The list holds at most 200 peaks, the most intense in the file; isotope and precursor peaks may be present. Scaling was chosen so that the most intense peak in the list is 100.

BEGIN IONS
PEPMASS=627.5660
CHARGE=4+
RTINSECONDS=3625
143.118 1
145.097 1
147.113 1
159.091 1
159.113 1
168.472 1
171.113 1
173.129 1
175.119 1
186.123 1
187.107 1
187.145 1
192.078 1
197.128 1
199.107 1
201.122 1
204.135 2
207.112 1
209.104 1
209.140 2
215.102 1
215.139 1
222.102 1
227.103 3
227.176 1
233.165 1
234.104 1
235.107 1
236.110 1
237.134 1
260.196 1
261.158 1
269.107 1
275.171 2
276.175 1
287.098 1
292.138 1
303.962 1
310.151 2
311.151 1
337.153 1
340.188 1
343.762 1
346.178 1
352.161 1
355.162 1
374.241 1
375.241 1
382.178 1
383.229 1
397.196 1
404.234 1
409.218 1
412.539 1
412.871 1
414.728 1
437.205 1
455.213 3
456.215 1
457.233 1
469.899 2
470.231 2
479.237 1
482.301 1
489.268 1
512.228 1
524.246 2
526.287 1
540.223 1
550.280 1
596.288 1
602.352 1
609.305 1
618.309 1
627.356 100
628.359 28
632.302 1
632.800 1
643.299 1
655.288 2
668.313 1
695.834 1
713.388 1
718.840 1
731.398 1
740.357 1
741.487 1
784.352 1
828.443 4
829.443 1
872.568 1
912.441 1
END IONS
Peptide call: TAHVDMLKDTWHMLPEIDVAGK, confident
PTMs: none
Molecular formula: C111H175N29O33S2
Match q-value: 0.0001
Protein match: L-ornithine N(5)-monooxygenase [NAD(P)H] (MMYC01_200892, A0A175WGD7)
Protein positions: 415-436
Organism: Madurella mycetomatis
Measured neutral mass: 2506.235 Da
Order not fixed by the main ion series: T1-H3, L7-H12, M13-L14
Marked peaks: y8 828.443; internal PEID 455.213; b3 310.151; y3 275.171; y2 204.135; b6 655.288; b5 524.246; y6 602.352; y8+i 829.443; a2 145.097; y4 374.241; y7 731.398; y5 489.268; internal PEID+i 456.215; internal HVD 352.161; internal LPE 340.188; y2-17 187.107; b3-18 292.138; internal DTWH 540.223; b4 409.218; immonium W 159.091; y1 147.113; y2-18 186.123; y8^2 414.728; b12^3 479.237; y7-18 713.388; y19^4 550.280; internal EIDV 457.233; y4+i 375.241; b3+i 311.151; y3+i 276.175

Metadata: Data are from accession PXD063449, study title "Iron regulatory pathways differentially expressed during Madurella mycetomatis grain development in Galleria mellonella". Sample organism: Madurella mycetomatis. Experimental condition: strain: MM55; material: mycelia; treatment: iron limitation; time: 7 days; medium: iron-deplete yeast nitrogen base with glucose and glutamine, pH 6.5; extract: SDS lysate, FASP tryptic digest. The protease used was trypsin. Measured on Q Exactive (HCD).